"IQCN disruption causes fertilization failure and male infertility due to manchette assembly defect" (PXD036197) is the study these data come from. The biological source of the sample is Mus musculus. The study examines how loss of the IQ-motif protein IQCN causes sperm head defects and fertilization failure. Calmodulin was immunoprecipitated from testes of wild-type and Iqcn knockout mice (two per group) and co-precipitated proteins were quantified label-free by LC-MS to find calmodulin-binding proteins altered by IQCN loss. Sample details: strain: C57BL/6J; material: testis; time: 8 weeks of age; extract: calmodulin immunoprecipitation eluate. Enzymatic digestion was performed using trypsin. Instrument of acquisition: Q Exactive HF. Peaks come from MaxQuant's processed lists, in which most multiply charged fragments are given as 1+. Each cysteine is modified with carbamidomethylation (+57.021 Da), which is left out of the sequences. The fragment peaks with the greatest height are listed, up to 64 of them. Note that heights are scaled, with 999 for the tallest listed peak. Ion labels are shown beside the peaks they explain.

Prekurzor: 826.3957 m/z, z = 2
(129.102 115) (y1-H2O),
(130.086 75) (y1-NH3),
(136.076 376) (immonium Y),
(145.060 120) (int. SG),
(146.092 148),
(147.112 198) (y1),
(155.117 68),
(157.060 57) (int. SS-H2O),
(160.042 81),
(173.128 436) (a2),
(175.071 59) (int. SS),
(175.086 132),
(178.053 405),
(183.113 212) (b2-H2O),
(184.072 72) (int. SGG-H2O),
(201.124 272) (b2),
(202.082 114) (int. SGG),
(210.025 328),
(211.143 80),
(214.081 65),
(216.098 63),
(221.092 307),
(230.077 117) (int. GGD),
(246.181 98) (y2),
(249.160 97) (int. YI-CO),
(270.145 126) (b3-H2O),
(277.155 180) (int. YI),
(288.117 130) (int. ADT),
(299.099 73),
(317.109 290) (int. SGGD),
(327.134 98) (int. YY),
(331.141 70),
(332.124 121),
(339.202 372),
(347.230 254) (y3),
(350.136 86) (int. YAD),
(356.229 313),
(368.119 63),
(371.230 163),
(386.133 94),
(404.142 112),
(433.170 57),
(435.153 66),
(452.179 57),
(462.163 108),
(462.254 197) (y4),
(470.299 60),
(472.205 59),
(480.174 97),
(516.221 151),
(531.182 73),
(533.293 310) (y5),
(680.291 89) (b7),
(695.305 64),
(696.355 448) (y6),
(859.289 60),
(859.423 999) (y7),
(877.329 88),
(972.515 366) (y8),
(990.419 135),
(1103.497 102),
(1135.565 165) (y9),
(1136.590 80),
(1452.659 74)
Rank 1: ISSGGDYIYYADTVK (prob. 0.99)
PTMs: none
Elemental formula: C75H110N16O26
Theoretical neutral mass: 1650.7777 Da
Precursor error: -0.5 ppm
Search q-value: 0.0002
Protein: Immunoglobulin heavy variable 5-9-1 (Ighv5-9-1, A0A0A6YVS4)
Position in protein: 79-93
Observed mass: 1650.777 Da
Termini: one end was not made by the enzyme
Order taken from the database: I1-S2, S3-D6